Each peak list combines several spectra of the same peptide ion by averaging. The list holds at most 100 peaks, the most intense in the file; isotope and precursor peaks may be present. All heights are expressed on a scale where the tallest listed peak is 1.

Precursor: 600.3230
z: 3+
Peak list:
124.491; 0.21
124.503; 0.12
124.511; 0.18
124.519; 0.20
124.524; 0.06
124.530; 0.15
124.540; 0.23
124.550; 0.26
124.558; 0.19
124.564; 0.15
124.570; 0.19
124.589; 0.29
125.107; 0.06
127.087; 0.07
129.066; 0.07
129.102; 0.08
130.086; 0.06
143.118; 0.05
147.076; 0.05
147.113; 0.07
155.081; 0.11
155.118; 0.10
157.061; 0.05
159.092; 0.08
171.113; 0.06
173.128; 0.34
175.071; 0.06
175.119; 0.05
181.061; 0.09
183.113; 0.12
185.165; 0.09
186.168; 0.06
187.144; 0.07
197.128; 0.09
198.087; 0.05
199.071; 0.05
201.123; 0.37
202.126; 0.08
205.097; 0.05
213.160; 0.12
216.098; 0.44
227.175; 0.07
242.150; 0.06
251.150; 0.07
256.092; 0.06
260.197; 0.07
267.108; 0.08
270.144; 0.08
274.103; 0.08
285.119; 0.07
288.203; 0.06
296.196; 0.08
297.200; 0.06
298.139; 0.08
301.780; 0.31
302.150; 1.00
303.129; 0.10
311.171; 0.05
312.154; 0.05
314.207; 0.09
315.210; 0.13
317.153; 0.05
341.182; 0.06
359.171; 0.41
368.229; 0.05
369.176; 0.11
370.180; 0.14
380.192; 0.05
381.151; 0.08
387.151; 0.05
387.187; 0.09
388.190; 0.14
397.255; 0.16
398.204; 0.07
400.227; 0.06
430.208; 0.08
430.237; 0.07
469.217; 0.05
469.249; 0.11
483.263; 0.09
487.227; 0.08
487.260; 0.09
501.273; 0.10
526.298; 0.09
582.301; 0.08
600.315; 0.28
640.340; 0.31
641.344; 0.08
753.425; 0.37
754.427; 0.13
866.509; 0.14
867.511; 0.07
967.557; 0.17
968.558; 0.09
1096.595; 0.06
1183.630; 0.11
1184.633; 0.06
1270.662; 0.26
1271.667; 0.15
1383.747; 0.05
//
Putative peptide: LSSQISSETLLNEHLK
Confidence: very high
Intensity explained: 34%; Cleavages seen: 13 of 15; Protein: Putative transposon gamma-delta 80.3 kDa protein (tnpX, Q00042); Location: 126-141; Species: Escherichia coli
Ion assignments: [(129.10, "y1-H2O"), (130.09, "y1-NH3"), (147.11, "y1"), (173.13, "a2"), (183.11, "b2-H2O"), (201.12, "b2"), (202.13, "b2 isotope"), (260.20, "y2"), (270.14, "b3-H2O"), (285.12, "internal SSQ-H2O"), (303.13, "internal SSQ"), (380.19, "internal EHL"), (381.15, "internal NEH"), (397.26, "y3"), (398.20, "b4-H2O"), (526.30, "y4"), (600.32, "p^3+"), (640.34, "y5"), (641.34, "y5 isotope"), (753.43, "y6"), (754.43, "y6 isotope"), (866.51, "y7"), (867.51, "y7 isotope"), (967.56, "y8"), (968.56, "y8 isotope"), (1096.60, "y9"), (1183.63, "y10"), (1184.63, "y10 isotope"), (1270.66, "y11"), (1271.67, "y11 isotope"), (1383.75, "y12")]

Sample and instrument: The sample derives from Escherichia coli. Peptides were fragmented with HCD.